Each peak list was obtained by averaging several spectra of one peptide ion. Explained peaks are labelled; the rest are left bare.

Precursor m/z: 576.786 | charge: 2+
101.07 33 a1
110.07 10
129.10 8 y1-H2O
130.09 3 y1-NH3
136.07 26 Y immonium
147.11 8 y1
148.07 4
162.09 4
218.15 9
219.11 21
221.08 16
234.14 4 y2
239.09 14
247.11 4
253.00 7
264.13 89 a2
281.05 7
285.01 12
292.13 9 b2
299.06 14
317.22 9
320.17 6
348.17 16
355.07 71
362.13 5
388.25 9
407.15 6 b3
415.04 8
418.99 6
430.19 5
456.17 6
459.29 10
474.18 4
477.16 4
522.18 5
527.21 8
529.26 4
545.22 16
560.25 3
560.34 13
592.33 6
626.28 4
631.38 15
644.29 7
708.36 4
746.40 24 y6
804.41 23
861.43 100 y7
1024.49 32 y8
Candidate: QYDLRENSK 99%
Monoisotopic mass: 1151.5571 Da
Backbone bonds with an ion: 5 of 8
Protein match: WD and tetratricopeptide repeats protein 1 (WDTC1, Q8N5D0)
Location: 161-169
Taxon: Homo sapiens

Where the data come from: The specimen is from Homo sapiens. Acquired with HCD fragmentation.